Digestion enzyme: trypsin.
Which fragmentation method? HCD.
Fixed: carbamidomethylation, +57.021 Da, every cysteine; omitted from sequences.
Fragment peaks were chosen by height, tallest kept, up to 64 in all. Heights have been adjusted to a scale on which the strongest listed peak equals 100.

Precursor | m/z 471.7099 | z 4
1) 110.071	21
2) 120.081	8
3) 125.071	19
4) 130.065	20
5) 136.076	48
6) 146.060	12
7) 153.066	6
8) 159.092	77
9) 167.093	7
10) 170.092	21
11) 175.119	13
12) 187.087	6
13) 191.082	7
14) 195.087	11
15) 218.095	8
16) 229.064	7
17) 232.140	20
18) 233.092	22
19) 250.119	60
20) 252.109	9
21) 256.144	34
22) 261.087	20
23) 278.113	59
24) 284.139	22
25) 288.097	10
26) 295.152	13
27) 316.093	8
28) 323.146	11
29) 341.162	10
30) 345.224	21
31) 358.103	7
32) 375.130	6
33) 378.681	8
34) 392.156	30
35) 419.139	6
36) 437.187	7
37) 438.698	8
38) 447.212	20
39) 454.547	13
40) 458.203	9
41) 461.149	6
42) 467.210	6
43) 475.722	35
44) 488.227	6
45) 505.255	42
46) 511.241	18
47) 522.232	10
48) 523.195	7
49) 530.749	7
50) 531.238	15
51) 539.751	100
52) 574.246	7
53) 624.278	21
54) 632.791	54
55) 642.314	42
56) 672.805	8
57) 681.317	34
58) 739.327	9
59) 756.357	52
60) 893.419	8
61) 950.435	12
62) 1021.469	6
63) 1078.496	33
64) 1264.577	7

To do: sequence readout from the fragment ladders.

Precursor (4+) at m/z 471.7099: neutral mass 1882.810 Da.

y ions in order from the C-terminus, measured from water plus a proton (19.018):
y1 175.119: +156.101 = R
y2 232.140: +57.021 = G
y3 345.224: +113.084 = L/I
y4 505.255: +160.031 = C(+57.02)
y5 642.314: +137.059 = H
y6 756.357: +114.043 = N
y7 893.419: +137.062 = H
y8 950.435: +57.016 = G
y9 1021.469: +71.034 = A
y10 1078.496: +57.027 = G
y11 1264.577: +186.081 = W
The whole peptide (MH+) lies 619.24 above the last y ion, matching an open gap

In the b series, reading runs from the N-terminus and begins at a proton (1.007):
b2 278.113: +277.106 = possibly N + Y (order not shown)
b3 392.156: +114.043 = N
b4 523.195: +131.039 = M

The complement of y 1264.577 lies 97.05 from b 523.195: P

From these steps alone: [277.106]NMPWGAGHNHCLGR. Leu and Ile weigh the same, so both are written L.

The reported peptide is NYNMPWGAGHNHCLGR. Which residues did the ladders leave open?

277.106 Da is NY, whose residues add up to 277.106.
Peptide mass: 1882.810 Da (calculated).

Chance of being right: 99%
Fragment matches: 175.119 y1, 232.140 y2, 345.224 y3, 505.255 y4, 642.314 y5, 756.357 y6, 378.681 y6++, 893.419 y7, 447.212 y7++, 950.435 y8, 475.722 y8++, 1021.469 y9, 511.241 y9++, 341.162 y9+++, 1078.496 y10, 539.751 y10++, 1264.577 y11, 632.791 y11++, 681.317 y12++, 454.547 y12+++, 278.113 b2, 392.156 b3, 523.195 b4, 488.227 y4-NH3, 739.327 y6-NH3, 438.698 y7-NH3++, 531.238 y10-NH3++, 624.278 y11-NH3++, 672.805 y12-NH3++, 261.087 b2-NH3, 375.130 b3-NH3, 250.119 a2, 467.210 p-H2O++++, 167.093 internal-GH-CO, 195.087 internal-GH, 252.109 internal-HN, 256.144 internal-PW-CO, 284.139 internal-PW, 323.146 internal-GAGH, 110.071 immonium H, 136.076 immonium Y, 159.092 immonium W